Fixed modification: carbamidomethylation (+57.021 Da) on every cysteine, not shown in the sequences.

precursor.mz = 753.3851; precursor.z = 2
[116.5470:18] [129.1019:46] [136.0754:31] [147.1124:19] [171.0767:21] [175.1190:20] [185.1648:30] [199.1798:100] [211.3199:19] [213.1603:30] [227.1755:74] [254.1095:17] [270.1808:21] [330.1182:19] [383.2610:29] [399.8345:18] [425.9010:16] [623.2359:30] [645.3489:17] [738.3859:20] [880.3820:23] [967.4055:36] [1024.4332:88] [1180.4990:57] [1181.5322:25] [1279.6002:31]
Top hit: LIVGVGSGSINDSCK (prob. 99%)
Elemental formula: C62H108N18O23S
Monoisotopic mass: 1504.7555 Da
Matched intensity: 65%
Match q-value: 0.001
Neutral mass: 1504.756 Da
Residues whose order the peaks leave open: V3-G4, G8-I10, N11-C14
Fragment assignments:
| m/z | ion |
|---|---|
| 129.1019 | y1-H2O |
| 147.1124 | y1 |
| 185.1648 | internal-IV-CO |
| 199.1798 | a2 |
| 213.1603 | internal-IV |
| 227.1755 | b2 |
| 270.1808 | internal-IVG |
| 383.2610 | b4 |
| 623.2359 | y5 |
| 880.3820 | y8 |
| 967.4055 | y9 |
| 1024.4332 | y10 |
| 1279.6002 | y13 |

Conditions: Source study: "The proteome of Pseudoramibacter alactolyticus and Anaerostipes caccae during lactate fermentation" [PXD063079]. Species listed for the study: Anaerostipes caccae and Pseudoramibacter alactolyticus. Proteomics of the chain-elongating bacteria Pseudoramibacter alactolyticus and Anaerostipes caccae grown on lactate with added acetate. For P. alactolyticus, the effect of leaving out acetate on the soluble proteome was also tested by comparing cultures grown on lactate with and without acetate. Experimental condition: material: cells; time: mid-exponential phase. Proteolysis was carried out with trypsin. The instrument in this experiment was Q Exactive; ions were fragmented by HCD.